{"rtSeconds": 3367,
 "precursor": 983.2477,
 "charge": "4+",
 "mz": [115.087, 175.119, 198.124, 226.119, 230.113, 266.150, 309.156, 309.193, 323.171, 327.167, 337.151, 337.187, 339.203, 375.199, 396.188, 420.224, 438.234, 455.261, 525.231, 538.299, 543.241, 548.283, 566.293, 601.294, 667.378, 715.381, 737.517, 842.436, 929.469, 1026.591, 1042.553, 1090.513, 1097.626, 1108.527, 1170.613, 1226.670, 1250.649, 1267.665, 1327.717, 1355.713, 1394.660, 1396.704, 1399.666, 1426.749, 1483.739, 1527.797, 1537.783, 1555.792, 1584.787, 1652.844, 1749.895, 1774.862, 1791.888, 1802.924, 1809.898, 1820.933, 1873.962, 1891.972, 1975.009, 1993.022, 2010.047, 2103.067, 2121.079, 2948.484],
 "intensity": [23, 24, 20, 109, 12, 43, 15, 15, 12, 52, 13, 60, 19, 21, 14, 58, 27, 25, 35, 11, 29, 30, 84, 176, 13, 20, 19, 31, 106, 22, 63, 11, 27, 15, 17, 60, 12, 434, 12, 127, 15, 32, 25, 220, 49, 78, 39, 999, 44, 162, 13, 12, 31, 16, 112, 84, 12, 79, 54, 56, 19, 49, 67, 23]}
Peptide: [TMTpro]-K[TMTpro]C[Carbamidomethyl]EAEEAEPPAATQPQTSEPQLSQLPEAER, very strong
Modifications: a TMTpro tag on the N-terminus, a TMTpro tag on K1 and carbamidomethylation on C2; Elemental formula: C154[13C]14H271N41[15N]4O60S; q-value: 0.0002; Protein match: Apoptotic chromatin condensation inducer in the nucleus (Acin1, E9PST5); Location: 733-762; Taxon: Rattus norvegicus; Measured neutral mass: 3928.962 Da
Peak identities:
| m/z | ion |
|---|---|
| 1555.79 | b8 |
| 1267.67 | y11 |
| 1426.75 | b7 |
| 601.29 | y5 |
| 1652.84 | b9 |
| 1355.71 | b6 |
| 1809.90 | y16 |
| 226.12 | int(QP) |
| 929.47 | y8 |
| 566.29 | int(PPAATQ) |
| 1820.93 | b11 |
| 1891.97 | b12 |
| 1527.80 | a8 |
| 2121.08 | b14 |
| 1042.55 | y9 |
| 1226.67 | b5 |
| 337.19 | int(PPAA) |
| 1993.02 | b13 |
| 1975.01 | b13-H2O |
| 327.17 | int(TQP) |
| 1483.74 | y13 |
| 2103.07 | b14-H2O |
| 1584.79 | y14 |
| 266.15 | int(PPA) |
| 1537.78 | b8-H2O |
| 1396.70 | y12 |
| 1791.89 | y16-H2O |
| 842.44 | y7 |
| 543.24 | int(PQTSE) |
| 1097.63 | b4 |
| 438.23 | int(PPAAT) |
| 175.12 | y1 |
| 1026.59 | b3 |
| 375.20 | y3 |
| 198.12 | int(QP-CO) |
| 737.52 | b1 |
| 339.20 | int(PQL) |
| 1170.61 | y10 |
| 1802.92 | b11-H2O |
| 309.16 | int(TQP-H2O) |
| 667.38 | int(PQLSQL) |
| 1749.90 | b10 |
| 1327.72 | a6 |
| 1873.96 | b12-H2O |
| 1250.65 | y11-NH3 |
| 230.11 | int(TQ) |

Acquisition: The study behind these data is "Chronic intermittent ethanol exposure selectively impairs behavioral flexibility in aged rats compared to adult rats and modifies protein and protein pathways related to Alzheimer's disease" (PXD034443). The sample originates from Rattus norvegicus. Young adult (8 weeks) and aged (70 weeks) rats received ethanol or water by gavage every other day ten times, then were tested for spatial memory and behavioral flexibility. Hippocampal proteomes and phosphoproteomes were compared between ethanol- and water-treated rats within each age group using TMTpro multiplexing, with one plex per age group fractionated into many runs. Enzymatic digestion was performed using trypsin. Which instrument? Q Exactive HF.